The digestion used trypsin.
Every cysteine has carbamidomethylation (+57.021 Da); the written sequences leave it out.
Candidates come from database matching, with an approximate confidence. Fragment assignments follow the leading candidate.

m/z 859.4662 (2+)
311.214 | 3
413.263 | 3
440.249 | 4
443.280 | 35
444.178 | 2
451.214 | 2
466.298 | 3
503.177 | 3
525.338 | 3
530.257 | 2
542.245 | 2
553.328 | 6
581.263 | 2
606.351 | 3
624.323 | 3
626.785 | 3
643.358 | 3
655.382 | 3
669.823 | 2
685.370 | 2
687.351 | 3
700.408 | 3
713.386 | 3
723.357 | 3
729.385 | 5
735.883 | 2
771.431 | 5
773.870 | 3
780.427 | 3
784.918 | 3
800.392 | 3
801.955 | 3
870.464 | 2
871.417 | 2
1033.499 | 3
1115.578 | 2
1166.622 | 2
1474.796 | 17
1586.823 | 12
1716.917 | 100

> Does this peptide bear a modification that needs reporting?
Negative.

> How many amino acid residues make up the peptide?
15 residues in total.

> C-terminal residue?
Leucine or isoleucine, L/I.

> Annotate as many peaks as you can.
[(443.280, "y4"), (606.351, "y5 +Y"), (1474.796, "y13"), (801.955, "y14^2+ +K"), (440.249, "b4"), (553.328, "b5 +I"), (700.408, "b6 +F"), (771.431, "b7 +A"), (1586.823, "b14"), (784.918, "b14-H2O^2+"), (525.338, "a5")]

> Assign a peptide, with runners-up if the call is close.
DKPVIFAFHGYPTLI
Estimated confidence: 99%

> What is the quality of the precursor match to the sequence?
The error is -3.5 ppm relative to the theoretical m/z of 859.4692.

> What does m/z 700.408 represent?
Peak m/z 700.408 -> b6: the first 6 residues (DKPVIF), charge 1+.

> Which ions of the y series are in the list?
y4, y5, y13 and y14.